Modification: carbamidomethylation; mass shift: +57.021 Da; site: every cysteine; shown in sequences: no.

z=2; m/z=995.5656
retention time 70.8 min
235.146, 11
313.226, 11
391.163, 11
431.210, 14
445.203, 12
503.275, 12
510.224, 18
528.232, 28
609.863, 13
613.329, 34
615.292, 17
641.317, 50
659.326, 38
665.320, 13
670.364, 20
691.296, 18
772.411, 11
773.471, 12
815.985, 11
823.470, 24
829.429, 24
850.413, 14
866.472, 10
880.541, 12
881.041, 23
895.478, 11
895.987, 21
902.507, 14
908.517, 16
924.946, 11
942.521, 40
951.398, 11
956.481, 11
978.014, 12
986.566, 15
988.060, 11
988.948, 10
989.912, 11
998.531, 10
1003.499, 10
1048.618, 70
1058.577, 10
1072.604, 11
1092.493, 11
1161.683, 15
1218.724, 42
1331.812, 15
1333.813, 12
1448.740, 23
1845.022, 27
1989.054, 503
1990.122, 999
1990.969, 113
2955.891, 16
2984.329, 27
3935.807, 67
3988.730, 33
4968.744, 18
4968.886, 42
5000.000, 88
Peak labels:
613.329	y5+
823.470	y7+
1048.618	y9+
1161.683	y10+
1218.724	y11+
609.863	y11++
1331.812	y12+
773.471	y14++
880.541	y16++
659.326	b6+
772.411	b7+
829.429	b8+
942.521	b9+
528.232	b5-H2O+
641.317	b6-H2O+
986.566	precursor-H2O++
1990.122	precursor+
881.041	y16++ 13C
ID: DDLTTLIGLPKPIHESIK (0.90)
Modifications: none
Precursor mass error: +1.0 ppm
Share of listed intensity explained: 52%
Cleavages seen: 8 of 17
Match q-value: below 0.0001
Stretches of unproven order: L3-T4, T5-L6, P10-K11, P12-I13, H14-K18

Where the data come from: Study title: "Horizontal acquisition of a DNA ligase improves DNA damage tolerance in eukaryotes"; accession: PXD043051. organism=Adineta vaga. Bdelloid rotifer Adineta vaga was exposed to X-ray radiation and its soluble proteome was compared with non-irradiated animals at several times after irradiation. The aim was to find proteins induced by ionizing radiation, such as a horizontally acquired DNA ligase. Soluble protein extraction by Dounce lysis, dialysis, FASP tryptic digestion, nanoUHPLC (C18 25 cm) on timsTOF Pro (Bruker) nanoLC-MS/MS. Conditions of this sample: material: whole animal soluble protein extract. Digest: trypsin. The instrument in this experiment was timsTOF Pro.